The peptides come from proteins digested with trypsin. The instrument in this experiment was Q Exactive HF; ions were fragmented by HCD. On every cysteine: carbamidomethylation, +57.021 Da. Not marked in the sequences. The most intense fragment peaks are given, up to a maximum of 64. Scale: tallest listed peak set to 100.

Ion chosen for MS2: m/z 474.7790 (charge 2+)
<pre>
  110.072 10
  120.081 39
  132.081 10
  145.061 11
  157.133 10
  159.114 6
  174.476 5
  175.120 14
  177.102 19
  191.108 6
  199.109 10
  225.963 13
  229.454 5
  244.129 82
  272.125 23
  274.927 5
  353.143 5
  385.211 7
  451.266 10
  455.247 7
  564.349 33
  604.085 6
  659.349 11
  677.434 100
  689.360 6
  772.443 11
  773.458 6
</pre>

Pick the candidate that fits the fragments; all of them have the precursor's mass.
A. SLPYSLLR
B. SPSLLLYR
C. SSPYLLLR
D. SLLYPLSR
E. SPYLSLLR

Answer: B (SPSLLLYR).

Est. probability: 95%
Interpreted peaks:
| m/z | ion |
|---|---|
| 175.120 | y1 |
| 451.266 | y3 |
| 564.349 | y4 |
| 677.434 | y5 |
| 272.125 | b3 |
| 385.211 | b4 |
| 244.129 | a3 |